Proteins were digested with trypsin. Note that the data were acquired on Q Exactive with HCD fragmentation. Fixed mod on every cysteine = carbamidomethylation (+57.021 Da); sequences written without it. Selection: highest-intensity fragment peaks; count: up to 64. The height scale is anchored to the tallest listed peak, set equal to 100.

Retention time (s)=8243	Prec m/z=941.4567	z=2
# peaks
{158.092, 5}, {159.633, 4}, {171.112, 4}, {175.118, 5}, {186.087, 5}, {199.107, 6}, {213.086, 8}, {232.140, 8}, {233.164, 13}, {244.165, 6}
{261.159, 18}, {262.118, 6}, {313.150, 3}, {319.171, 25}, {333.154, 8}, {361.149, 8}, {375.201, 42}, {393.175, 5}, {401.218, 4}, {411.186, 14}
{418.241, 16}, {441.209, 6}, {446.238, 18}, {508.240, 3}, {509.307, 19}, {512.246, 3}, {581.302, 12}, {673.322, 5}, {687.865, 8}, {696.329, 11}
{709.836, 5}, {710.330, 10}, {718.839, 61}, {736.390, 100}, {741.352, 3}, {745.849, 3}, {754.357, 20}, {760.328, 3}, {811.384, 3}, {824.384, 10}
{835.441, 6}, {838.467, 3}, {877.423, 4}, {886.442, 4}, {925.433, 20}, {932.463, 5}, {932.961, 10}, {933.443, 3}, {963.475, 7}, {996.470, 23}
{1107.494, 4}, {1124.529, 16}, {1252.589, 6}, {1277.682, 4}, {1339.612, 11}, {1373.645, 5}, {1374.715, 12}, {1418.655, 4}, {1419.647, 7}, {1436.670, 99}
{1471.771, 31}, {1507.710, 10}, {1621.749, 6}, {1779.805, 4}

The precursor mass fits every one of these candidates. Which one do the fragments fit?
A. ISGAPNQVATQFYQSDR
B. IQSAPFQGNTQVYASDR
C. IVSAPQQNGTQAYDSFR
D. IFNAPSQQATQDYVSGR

IFNAPSQQATQDYVSGR (D).

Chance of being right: 99%
Peak assignments: {"y13": 1436.670, "y13++": 718.839, "b3": 375.201, "y3": 319.171, "y9": 996.470, "y8": 925.433, "y14++": 754.357, "b4": 446.238, "b2": 261.159, "y10": 1124.529, "y4": 418.241, "a2": 233.164, "y5": 581.302, "y6": 696.329, "y12": 1339.612, "y7": 824.384, "y14": 1507.710, "y13-NH3++": 710.330, "int FNA": 333.154, "y2": 232.140, "y13-NH3": 1419.647, "int FN": 262.118, "y15": 1621.749, "y11": 1252.589, "int PSQQ": 441.209, "y13-H2O++": 709.836, "y1-NH3": 158.092, "int NA": 186.087, "y1": 175.118, "y10-NH3": 1107.494, "y13-H2O": 1418.655, "b8": 886.442, "int PSQ": 313.150, "int PSQQA": 512.246, "y15++": 811.384, "y14-NH3++": 745.849, "b7-NH3": 741.352}